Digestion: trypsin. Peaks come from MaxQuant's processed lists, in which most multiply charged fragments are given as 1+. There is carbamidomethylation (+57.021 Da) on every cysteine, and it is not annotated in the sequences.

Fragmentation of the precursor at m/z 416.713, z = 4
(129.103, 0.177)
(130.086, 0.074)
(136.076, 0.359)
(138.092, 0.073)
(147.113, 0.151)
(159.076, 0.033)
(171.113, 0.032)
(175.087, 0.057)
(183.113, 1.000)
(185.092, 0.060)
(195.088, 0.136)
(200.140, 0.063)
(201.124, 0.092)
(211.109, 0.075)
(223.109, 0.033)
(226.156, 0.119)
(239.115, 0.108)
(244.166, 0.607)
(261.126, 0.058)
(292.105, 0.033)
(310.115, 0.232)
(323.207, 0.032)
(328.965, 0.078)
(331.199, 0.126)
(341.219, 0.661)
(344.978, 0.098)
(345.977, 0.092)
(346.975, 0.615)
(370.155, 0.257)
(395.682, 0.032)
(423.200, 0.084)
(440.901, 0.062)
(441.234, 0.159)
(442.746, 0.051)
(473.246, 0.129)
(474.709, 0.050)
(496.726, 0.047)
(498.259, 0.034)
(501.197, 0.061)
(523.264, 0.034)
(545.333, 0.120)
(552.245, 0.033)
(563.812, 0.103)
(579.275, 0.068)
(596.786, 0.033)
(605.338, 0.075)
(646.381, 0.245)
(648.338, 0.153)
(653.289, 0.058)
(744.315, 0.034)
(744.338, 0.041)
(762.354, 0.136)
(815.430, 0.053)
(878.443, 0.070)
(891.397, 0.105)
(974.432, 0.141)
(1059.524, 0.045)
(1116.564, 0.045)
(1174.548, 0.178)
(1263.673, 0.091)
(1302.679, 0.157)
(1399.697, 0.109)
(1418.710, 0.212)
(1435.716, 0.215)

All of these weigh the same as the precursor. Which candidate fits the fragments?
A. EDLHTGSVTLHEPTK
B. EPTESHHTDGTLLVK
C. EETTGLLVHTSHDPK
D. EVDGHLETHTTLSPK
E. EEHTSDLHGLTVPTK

D.

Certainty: 99%
Interpreted peaks: 147.113 [y(1)]; 244.166 [y(2)]; 331.199 [y(3)]; 545.333 [y(5)]; 646.381 [y(6)]; 442.746 [y(8)++]; 563.812 [y(10)++]; 1263.673 [y(11)]; 440.901 [y(12)+++]; 1435.716 [y(13)]; 129.103 [y(1)-H2O]; 130.086 [y(1)-NH3]; 226.156 [y(2)-H2O]; 498.259 [y(9)-H2O++]; 1302.679 [y(12)-H2O]; 1418.710 [y(13)-NH3]; 211.109 [b(2)-H2O]; 762.354 [b(7)-H2O]; 201.124 [a(2)]; 310.115 [internal DGH]; 423.200 [internal DGHL]